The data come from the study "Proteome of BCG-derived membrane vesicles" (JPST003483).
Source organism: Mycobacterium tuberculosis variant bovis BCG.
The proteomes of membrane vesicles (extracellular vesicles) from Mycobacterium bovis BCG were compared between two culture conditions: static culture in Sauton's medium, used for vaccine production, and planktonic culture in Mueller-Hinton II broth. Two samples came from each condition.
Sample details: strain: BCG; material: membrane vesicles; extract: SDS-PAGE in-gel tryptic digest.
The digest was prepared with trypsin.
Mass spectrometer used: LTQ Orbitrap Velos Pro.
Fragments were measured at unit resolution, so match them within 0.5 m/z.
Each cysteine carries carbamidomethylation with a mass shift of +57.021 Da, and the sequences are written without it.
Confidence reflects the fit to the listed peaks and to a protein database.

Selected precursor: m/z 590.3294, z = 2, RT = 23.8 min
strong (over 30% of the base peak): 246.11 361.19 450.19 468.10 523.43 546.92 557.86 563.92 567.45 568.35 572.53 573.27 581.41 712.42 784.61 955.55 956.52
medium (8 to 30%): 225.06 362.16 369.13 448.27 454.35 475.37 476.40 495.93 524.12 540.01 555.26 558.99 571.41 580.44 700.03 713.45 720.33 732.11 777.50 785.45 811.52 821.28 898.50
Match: SHGSVPIVVER
Posterior probability: 99%
Explained intensity: 34%; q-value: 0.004; Protein match: Zinc metalloprotease Rip1 (rip1, P9WHS3); Location: 191-201; Species: Mycobacterium tuberculosis; Measured neutral mass: 1178.644 Da; Order not shown by the fragments: P6-V8, V9-R11
Annotated peaks:
mz,ion
225.06,b2+
369.13,b4+
450.19,b5-H2O+ or y8++
468.10,b5+
546.92,y10++
581.41,precursor-H2O++
712.42,y6+
713.45,y6+ isotope
777.50,b8+
811.52,y7+
898.50,y8+
955.55,y9+
956.52,y9+ isotope